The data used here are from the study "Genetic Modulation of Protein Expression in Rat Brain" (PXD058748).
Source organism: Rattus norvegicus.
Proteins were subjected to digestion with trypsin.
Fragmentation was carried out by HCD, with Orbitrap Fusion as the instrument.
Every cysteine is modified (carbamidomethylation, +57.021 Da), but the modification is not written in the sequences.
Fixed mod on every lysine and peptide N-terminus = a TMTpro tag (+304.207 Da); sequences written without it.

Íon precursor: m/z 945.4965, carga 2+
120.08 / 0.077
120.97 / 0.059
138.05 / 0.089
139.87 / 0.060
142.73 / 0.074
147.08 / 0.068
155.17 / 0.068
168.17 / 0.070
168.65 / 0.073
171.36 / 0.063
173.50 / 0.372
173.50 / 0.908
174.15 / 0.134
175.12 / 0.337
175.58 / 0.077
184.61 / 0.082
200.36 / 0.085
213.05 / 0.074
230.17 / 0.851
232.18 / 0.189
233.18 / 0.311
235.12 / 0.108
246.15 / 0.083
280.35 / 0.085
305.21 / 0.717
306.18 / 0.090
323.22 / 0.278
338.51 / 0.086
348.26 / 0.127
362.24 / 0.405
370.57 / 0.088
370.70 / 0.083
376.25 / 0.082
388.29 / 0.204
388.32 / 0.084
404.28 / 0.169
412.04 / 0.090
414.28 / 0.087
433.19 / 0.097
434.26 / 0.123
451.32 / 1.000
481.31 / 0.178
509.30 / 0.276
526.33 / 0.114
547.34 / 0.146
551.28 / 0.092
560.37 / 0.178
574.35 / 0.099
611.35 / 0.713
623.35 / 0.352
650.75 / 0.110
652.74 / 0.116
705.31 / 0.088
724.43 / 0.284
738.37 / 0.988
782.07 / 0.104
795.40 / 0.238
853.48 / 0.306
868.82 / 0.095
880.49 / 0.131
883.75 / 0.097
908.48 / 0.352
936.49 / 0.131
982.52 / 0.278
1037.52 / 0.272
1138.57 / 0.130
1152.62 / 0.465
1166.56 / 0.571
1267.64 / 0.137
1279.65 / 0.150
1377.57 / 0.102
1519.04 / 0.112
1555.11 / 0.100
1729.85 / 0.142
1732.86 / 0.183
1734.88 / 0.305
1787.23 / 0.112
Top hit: GFNDGLEELCK (prob. 99%)
Chemical formula: C70[13C]14H134N16[15N]4O26S
Calculated monoisotopic mass: 1888.9850 Da
Precursor error: -3.5 ppm
Explained intensity: 50%
Bond coverage: 10 of 10
Source protein: Exocyst complex component 7 (Exoc7, O54922)
Position in protein: 576-586
Protein's organism: Rattus norvegicus
Neutral mass: 1888.978 Da
Order taken from the database: none
Fragment matches:
ion	m/z
imm F	120.08
tag ion	305.21
b1	362.24
y1	451.32
a2	481.31
b2	509.30
y2	611.35
b3	623.35
y3	724.43
b4	738.37
b5	795.40
y4	853.48
a6	880.49
b6	908.48
prec-H2O^2+	936.49
y5	982.52
b7	1037.52
a8	1138.57
y7	1152.62
b8	1166.56
y8	1267.64
b9	1279.65